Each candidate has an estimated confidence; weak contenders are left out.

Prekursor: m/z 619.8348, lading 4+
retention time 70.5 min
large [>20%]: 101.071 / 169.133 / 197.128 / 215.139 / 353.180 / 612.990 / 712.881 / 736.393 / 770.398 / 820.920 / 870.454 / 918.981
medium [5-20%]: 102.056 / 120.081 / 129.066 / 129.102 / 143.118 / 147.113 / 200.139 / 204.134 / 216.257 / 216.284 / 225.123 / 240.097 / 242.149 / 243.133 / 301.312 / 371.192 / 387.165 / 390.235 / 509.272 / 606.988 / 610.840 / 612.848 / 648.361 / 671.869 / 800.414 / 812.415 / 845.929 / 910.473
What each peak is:
y16++ 820.920
y18+++ 612.990
y18++ 918.981
b3-H2O 353.180
int. PV-CO 169.133
int. PV 197.128
a2 215.139
imm Q 101.071
y17++ 870.454
y15++ 770.398
y14++ 712.881
b2-H2O 225.123
y1 147.113
b5-H2O 509.272
y13++ 648.361
b3 371.192
y1-H2O 129.102
int. AG 129.066
y12++ 612.848
y2-H2O 200.139
y4 390.235
b2 243.133
int. LQ 242.149
y18-NH3++ 910.473
y16-NH3++ 812.415
a1 102.056
First choice: ELQVGIPVTDEAGQRLGHSVTAAK
Reliability: good, 90%
Chemical formula: C106H178N32O36
Calculated mass: 2475.3082 Da
Explained intensity: 80%
Bond coverage: 11 of 23
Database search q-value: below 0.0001
Protein match: Sideroflexin-3 (Sfxn3, Q91V61)
Order not fixed by the main ion series: E1-L2, V4-I6, G13-V20, T21-A23

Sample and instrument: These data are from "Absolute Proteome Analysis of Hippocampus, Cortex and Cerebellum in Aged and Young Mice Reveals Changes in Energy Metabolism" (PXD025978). The sample was prepared from Mus musculus. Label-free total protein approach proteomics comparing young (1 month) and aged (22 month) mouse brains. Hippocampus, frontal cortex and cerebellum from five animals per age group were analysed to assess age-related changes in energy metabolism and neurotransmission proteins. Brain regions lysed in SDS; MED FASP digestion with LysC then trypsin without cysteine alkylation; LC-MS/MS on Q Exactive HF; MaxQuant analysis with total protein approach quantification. The sample: strain: C57BL/10J; extract: SDS lysate, MED FASP LysC and trypsin digest. The proteins underwent trypsin digestion. Peptides were fragmented with HCD and the spectra were recorded on Q Exactive HF.